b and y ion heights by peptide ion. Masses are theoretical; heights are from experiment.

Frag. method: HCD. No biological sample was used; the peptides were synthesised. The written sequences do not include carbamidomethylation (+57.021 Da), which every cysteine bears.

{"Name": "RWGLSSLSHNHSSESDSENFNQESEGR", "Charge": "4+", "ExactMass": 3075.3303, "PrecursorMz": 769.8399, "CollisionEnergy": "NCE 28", "data": {"175.119": [0.06, "y1"],"232.140": [0.38, "y2"],"353.162": [0.08, "y6^2"],"361.183": [0.19, "y3"],"410.183": [0.12, "y7^2"],"448.215": [0.87, "y4"],"483.717": [0.11, "y8^2"],"483.904": [0.02, "b13^3"],"512.770": [0.03, "b9^2"],"513.293": [0.03, "b4"],"526.918": [0.05, "b14^3"],"540.739": [0.08, "y9^2"],"555.929": [0.05, "b15^3"],"569.791": [0.06, "b10^2"],"577.258": [0.88, "y5"],"594.271": [0.37, "b16^3"],"605.260": [0.05, "y10^2"],"623.282": [0.28, "b17^3"],"638.321": [0.13, "b11^2"],"666.296": [0.32, "b18^3"],"681.837": [0.13, "b12^2"],"704.311": [0.66, "b19^3"],"705.316": [0.98, "y6"],"725.353": [0.07, "b13^2"],"753.333": [0.41, "b20^3"],"789.874": [0.22, "b14^2"],"791.348": [0.13, "b21^3"],"800.441": [0.07, "b7"],"819.359": [1.00, "y7"],"833.390": [0.11, "b15^2"],"877.048": [0.05, "b23^3"],"887.473": [0.04, "b8"],"890.904": [0.47, "b16^2"],"934.420": [0.18, "b17^2"],"966.428": [0.27, "y8"],"998.941": [0.42, "b18^2"],"1024.532": [0.04, "b9"],"1055.962": [0.61, "b19^2"],"1080.470": [0.19, "y9"],"1129.496": [0.13, "b20^2"],"1138.575": [0.04, "b10"],"1186.518": [0.05, "b21^2"],"1275.634": [0.03, "b11"]}}

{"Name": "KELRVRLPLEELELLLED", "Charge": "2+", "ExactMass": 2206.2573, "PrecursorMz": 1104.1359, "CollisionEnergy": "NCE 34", "data": {"263.087": [0.04, "y2"],"527.330": [0.08, "b4"],"617.885": [0.26, "b10^2"],"682.406": [0.27, "b11^2"],"738.948": [0.10, "b12^2"],"803.470": [0.80, "b13^2"],"860.012": [0.42, "b14^2"],"916.554": [0.69, "b15^2"],"973.096": [0.43, "b16^2"],"975.567": [1.00, "y16^2"],"1037.617": [0.94, "b17^2"],"1040.088": [0.06, "y17^2"],"1234.763": [0.06, "b10"]}}

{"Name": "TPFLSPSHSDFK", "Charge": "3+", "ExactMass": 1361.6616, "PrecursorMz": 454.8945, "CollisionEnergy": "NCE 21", "data": {"147.113": [0.08, "y1"],"199.108": [0.27, "b2"],"294.181": [1.00, "y2"],"317.153": [0.05, "y5^2"],"346.176": [0.11, "b3"],"360.669": [0.01, "y6^2"],"409.196": [0.34, "y7^2"],"434.222": [0.09, "b8^2"],"452.712": [0.51, "y8^2"],"459.260": [0.10, "b4"],"477.738": [0.02, "b9^2"],"496.240": [0.12, "y4"],"509.254": [0.23, "y9^2"],"535.251": [0.99, "b10^2"],"546.292": [0.13, "b5"],"582.788": [0.76, "y10^2"],"608.785": [0.04, "b11^2"],"631.314": [0.35, "y11^2"],"633.299": [0.07, "y5"],"720.331": [0.05, "y6"],"730.377": [0.01, "b7"],"817.384": [0.14, "y7"],"904.416": [0.10, "y8"],"1017.500": [0.02, "y9"]}}

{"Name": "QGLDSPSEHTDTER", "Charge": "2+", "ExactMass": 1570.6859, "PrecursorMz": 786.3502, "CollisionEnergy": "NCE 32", "data": {"175.119": [0.17, "y1"],"186.087": [0.17, "b2"],"299.171": [0.18, "b3"],"304.162": [0.04, "y2"],"405.209": [0.36, "y3"],"414.198": [0.08, "b4"],"444.196": [0.01, "y7^2"],"487.712": [0.05, "y8^2"],"501.230": [0.04, "b5"],"520.236": [0.13, "y4"],"536.239": [0.48, "y9^2"],"579.755": [0.54, "y10^2"],"621.284": [0.30, "y5"],"637.268": [0.11, "y11^2"],"693.810": [0.06, "y12^2"],"722.321": [0.08, "y13^2"],"758.343": [0.44, "y6"],"887.385": [0.14, "y7"],"951.417": [0.03, "b9"],"974.417": [0.25, "y8"],"1071.470": [1.00, "y9"],"1158.502": [0.49, "y10"],"1273.529": [0.34, "y11"],"1386.613": [0.07, "y12"],"1397.582": [0.01, "b13"],"1443.635": [0.04, "y13"]}}

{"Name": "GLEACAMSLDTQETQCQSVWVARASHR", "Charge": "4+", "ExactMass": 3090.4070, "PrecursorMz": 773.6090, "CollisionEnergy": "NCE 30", "data": {"171.113": [0.50, "b2"],"175.119": [0.29, "y1"],"300.155": [0.25, "b3"],"371.193": [0.12, "b4"],"398.730": [0.04, "y7^2"],"470.247": [0.04, "y4"],"486.246": [0.03, "y12^3"],"491.770": [0.17, "y8^2"],"531.223": [0.04, "b5"],"541.304": [0.05, "y9^2"],"562.615": [0.04, "y14^3"],"584.820": [0.32, "y10^2"],"602.260": [0.06, "b6"],"648.850": [0.22, "y11^2"],"728.865": [0.84, "y12^2"],"733.301": [0.05, "b7"],"792.894": [0.68, "y13^2"],"843.418": [1.00, "y14^2"],"907.939": [0.80, "y15^2"],"931.427": [0.17, "y24^3"],"971.969": [0.27, "y16^2"],"1022.492": [0.31, "y17^2"],"1080.006": [0.30, "y18^2"],"1136.548": [0.13, "y19^2"],"1180.064": [0.18, "y20^2"],"1245.584": [0.05, "y21^2"]}}